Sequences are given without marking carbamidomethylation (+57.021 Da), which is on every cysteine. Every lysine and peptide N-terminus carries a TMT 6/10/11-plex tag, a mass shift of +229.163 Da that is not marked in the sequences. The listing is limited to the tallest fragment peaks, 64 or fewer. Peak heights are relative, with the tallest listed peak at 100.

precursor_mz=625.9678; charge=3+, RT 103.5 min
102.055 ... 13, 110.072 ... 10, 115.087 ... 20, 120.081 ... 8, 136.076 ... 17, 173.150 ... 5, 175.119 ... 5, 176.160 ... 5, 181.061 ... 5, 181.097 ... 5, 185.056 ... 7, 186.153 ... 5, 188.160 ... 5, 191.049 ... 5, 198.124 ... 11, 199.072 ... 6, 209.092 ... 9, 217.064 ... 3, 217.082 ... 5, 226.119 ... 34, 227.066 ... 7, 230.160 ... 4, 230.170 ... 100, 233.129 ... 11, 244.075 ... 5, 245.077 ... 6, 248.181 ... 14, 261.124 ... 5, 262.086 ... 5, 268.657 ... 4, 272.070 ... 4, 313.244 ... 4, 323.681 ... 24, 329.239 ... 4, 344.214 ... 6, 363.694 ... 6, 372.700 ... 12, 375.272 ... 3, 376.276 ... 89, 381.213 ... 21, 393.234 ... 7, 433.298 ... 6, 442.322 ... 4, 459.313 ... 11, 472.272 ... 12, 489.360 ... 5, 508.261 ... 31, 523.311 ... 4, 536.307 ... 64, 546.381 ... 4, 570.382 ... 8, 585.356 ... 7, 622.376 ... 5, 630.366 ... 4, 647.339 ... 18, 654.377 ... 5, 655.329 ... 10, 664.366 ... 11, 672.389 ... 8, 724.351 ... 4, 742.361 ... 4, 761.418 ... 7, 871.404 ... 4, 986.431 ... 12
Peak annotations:
m/z 376.276: y1 +K
m/z 536.307: y2 +C
m/z 268.657: y2++
m/z 664.366: y3 +Q
m/z 761.418: y4 +P
m/z 381.213: y4++
m/z 393.234: b1 +Y
m/z 508.261: b2 +D
m/z 655.329: b3 +F
m/z 742.361: b4 +S
m/z 871.404: b5 +E
m/z 986.431: b6 +D
m/z 647.339: y3-NH3
m/z 372.700: y4-NH3++
m/z 724.351: b4-H2O
m/z 198.124: internal PQ-CO
m/z 199.072: internal SE-H2O
m/z 217.082: internal SE
m/z 226.119: internal PQ
m/z 227.066: internal ED-H2O
m/z 245.077: internal ED
m/z 102.055: E immonium
m/z 120.081: F immonium
m/z 136.076: Y immonium
m/z 230.170: whole tag
Call: YDFSEDEPQCK
Confidence: almost certain, 99%
Formula: C76[13C]8H124N16[15N]2O28S; Matched intensity: 65%; Backbone bonds with an ion: 10 of 10; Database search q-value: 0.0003; Neutral mass: 1874.882 Da

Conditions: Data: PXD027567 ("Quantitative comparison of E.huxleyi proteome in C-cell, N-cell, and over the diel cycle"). The sample under study is from Emiliania huxleyi. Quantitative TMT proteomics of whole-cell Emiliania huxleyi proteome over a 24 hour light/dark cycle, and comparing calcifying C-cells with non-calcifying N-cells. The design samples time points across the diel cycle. enzyme=trypsin. The instrument was Q Exactive HF, and the fragmentation method was HCD.